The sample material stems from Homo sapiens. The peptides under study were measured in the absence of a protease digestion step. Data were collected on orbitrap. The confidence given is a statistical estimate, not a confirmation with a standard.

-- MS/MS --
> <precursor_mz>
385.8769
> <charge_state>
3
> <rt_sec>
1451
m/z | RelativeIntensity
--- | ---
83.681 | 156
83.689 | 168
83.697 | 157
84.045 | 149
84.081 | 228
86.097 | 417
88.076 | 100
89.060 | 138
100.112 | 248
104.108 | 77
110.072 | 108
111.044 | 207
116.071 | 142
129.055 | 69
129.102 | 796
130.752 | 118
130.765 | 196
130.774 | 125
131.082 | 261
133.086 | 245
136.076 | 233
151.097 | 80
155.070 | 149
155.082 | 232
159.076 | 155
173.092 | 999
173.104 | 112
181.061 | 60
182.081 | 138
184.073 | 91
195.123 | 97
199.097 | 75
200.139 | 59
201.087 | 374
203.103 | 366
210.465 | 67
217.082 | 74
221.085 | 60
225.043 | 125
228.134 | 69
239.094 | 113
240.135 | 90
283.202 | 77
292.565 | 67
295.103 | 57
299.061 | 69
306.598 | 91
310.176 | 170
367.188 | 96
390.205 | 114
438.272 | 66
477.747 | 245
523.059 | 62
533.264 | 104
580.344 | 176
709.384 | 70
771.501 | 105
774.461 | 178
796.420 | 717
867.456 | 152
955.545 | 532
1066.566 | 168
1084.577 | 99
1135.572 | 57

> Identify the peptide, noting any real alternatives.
{"AEGGGAKFKKY": "99%"}

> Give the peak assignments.
173.092 is a2 | 955.545 is y9 | 201.087 is b2 | 136.076 is imm Y | 84.081 is imm K-NH3 | 310.176 is y2 | 1066.566 is y10-H2O | 84.045 is imm E-H2O | 182.081 is y1 | 1084.577 is y10 | 438.272 is y3
Probable co-eluting peptide: AESASEAAKKY, charge 3, m/z 385.53; its peaks: 580.344 is y5 | 709.384 is y6 | 796.420 is y7 | 867.456 is y8